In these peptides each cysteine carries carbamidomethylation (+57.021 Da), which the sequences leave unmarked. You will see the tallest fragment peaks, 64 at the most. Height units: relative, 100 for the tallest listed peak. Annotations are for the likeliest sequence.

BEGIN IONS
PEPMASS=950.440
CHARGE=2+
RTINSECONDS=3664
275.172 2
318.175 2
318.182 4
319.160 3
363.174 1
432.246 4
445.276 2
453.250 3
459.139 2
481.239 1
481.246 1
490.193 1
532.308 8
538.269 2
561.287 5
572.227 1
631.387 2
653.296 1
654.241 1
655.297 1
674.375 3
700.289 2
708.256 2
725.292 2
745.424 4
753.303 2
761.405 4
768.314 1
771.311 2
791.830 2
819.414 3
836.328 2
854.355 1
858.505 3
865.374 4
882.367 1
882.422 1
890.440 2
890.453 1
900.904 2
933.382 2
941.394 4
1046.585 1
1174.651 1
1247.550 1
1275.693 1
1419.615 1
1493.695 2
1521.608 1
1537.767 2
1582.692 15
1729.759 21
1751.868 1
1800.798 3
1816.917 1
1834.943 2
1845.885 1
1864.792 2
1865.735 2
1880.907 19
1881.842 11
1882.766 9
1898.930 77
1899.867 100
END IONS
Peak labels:
prec 1899.867
y15 1729.759
y14 1582.692
y5 561.287
y4 432.246
y7 761.405
b3 318.182
a4 453.250
y3 319.160
y6 674.375
y16 1800.798
y16^2 900.904
b5 538.269
y13 1419.615
b4 481.246
b6 653.296
b8 882.367
y8 890.453
Top hit: VAFYGDDNQESLELDGK - high, 99%
Share of listed intensity explained: 47% | Backbone bonds with an ion: 13 of 16 | Measured neutral mass: 1898.865 Da
Probable second peptide in the scan: FNTM(+15.99)NTGASTINVSGLGAK [z=2] - y3 275.172, y5 445.276, y6 532.308, b6 725.292, y8 745.424, y9 858.505, y11 1046.585, y13 1174.651, y14 1275.693, y18 1751.868

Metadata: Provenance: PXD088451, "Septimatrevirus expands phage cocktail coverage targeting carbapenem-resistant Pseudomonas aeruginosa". For digestion, trypsin was used. Recorded on timsTOF HT.